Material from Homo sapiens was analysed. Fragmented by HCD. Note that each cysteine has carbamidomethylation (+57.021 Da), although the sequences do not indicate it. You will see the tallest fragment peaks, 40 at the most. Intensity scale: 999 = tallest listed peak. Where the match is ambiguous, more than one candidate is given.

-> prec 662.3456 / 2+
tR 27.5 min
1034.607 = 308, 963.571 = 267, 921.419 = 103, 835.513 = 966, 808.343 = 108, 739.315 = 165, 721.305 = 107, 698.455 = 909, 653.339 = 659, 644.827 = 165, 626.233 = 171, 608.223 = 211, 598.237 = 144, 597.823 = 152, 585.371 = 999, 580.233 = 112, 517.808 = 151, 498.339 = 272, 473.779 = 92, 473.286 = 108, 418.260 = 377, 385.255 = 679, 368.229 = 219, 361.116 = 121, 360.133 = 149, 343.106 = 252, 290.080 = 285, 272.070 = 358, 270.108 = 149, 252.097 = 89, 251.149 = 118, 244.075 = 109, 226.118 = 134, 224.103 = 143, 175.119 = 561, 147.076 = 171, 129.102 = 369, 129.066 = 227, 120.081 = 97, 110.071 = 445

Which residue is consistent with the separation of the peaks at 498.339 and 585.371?
A gap of 87.032 fits serine (S), residue mass 87.032.

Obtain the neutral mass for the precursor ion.
The calculation (m/z − 1.00728) × 2 returns 1322.677 Da.

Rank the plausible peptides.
{"ECAQHLSLPLR": "99%"}

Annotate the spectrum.
imm(H): 110.071
y1+: 175.119
HL internal: 251.149
b2-H2O+: 272.070
b2+: 290.080
b3-H2O+: 343.106
CAQ internal: 360.133
b3+: 361.116
y3-NH3+: 368.229
y3+: 385.255
y7++: 418.260
y8-H2O++: 473.286
y8-NH3++: 473.779
y4+: 498.339
y9++: 517.808
y5+: 585.371
y10++: 597.823
a5+: 598.237
b5-H2O+: 608.223
b5+: 626.233
prec-H2O++: 653.339
y6+: 698.455
b6-H2O+: 721.305
b6+: 739.315
b7-H2O+: 808.343
y7+: 835.513
b8-H2O+: 921.419
y8+: 963.571
y9+: 1034.607

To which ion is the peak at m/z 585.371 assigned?
The peak at m/z 585.371 belongs to y5+, i.e. the last 5 residues (SLPLR), charge 1+.

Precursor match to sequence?
Theoretical m/z = 662.3455, thus error = +0.1 ppm.

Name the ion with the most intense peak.
The annotation at m/z 585.371 is y5+, which stands for the last 5 residues (SLPLR), charge 1+.